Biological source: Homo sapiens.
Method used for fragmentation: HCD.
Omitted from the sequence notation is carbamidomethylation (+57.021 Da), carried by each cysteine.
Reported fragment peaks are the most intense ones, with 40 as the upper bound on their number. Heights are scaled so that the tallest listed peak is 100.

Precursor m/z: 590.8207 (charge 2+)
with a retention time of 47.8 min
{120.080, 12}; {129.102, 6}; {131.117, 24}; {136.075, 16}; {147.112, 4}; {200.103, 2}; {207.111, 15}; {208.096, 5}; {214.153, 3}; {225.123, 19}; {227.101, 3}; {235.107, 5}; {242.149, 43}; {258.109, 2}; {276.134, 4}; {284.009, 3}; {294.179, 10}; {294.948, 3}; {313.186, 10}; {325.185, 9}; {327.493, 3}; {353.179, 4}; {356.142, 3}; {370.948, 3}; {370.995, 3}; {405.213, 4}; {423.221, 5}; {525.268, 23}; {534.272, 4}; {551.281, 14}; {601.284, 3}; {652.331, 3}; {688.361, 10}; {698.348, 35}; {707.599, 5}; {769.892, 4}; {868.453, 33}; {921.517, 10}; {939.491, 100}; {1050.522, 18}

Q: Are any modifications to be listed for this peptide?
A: No, none.

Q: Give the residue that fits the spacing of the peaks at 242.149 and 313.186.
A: A gap of 71.037 fits alanine (A), residue mass 71.037.

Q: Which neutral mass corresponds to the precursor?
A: 1179.627 Da. Working: subtract the proton mass 1.00728 from the m/z, then multiply by 2.

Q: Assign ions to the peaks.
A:
120.080 F immonium
129.102 y(1)-H2O
147.112 y(1)
200.103 int(QA)
214.153 a(2)
225.123 b(2)-NH3
242.149 b(2)
258.109 int(QE)
276.134 int(FQ)
294.179 y(2)
313.186 b(3)
353.179 b(4)-NH3
405.213 y(3)-H2O
423.221 y(3)
525.268 y(9)-H2O 2+
534.272 y(9) 2+
551.281 y(4)
698.348 y(5)
868.453 y(7)
939.491 y(8)
1050.522 y(9)-NH3

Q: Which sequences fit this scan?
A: IQAGIFQEFK - near certain, 99%

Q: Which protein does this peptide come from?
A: Cell cycle checkpoint protein RAD1 (RAD1, O60671), residues 65 to 74.